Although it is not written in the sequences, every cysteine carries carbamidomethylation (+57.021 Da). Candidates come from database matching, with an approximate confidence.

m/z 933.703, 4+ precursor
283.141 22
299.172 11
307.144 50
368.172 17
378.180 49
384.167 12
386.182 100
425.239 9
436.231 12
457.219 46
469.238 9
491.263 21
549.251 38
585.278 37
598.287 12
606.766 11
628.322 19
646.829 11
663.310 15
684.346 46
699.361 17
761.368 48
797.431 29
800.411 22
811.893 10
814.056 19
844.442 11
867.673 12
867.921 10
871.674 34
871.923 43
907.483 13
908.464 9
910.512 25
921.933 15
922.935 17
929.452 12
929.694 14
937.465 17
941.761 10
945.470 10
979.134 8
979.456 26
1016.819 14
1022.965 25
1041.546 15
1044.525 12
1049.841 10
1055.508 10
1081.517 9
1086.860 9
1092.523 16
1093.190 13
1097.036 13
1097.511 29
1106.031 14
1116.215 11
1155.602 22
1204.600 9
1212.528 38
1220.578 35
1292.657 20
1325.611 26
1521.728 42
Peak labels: 283.141 is int PGQ, 299.172 is int AQV, 307.144 is y2+, 368.172 is b3-H2O+, 378.180 is y3+, 386.182 is b3+, 425.239 is int PVLD, 436.231 is int HAQV, 457.219 is b4+, 469.238 is y8++, 491.263 is y4+, 549.251 is y9++, 585.278 is b5+, 598.287 is int PGQISN(+0.98), 606.766 is y10++, 628.322 is y5+, 646.829 is b11++, 663.310 is y11++, 684.346 is b6+, 699.361 is y6+, 761.368 is y13++, 797.431 is b7+, 800.411 is y7+, 811.893 is y14++, 814.056 is y22+++, 844.442 is b15++, 871.674 is y31++++, 871.923 is y31++++ isotope, 910.512 is b8+, 921.933 is y16++, 929.452 is precursor-NH3++++, 937.465 is y8+, 945.470 is b17++, 979.134 is y26+++, 979.456 is y17++, 1016.819 is y27+++, 1022.965 is y18++, 1041.546 is b9+, 1049.841 is y28+++, 1055.508 is b19++, 1092.523 is y29+++, 1097.036 is b20-H2O++, 1097.511 is y9+, 1106.031 is b20++, 1116.215 is y30+++, 1155.602 is b10+, 1212.528 is y10+, 1220.578 is y22++, 1292.657 is b11+, 1325.611 is y11+, 1521.728 is y13+
ID: TFHAQVIIMNHPGQISN(+0.98)GYTPVLDCHTAHIACK
ID confidence: 0.98
PTMs: deamidation on N17 | Chemical formula: C163H251N47O48S3 | Calculated monoisotopic mass: 3730.7807 Da | Intensity explained: 89% | From protein: Elongation factor 1-alpha (eef-1A.1, P53013) | Location: 339-371 | Taxon: Caenorhabditis elegans | Observed mass: 3730.783 Da

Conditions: The sample was obtained from Caenorhabditis elegans. Sample conditions: material: whole animals, neuronal proteins labelled by TurboID; genotype: pan-neuronal pkc-1(A160E) gain of function; pan-neuronal TurboID; time: young adult; extract: streptavidin-enriched proteins, total peptides. Cleaved with trypsin. Precursors were fragmented using HCD; instrument: Q Exactive HF.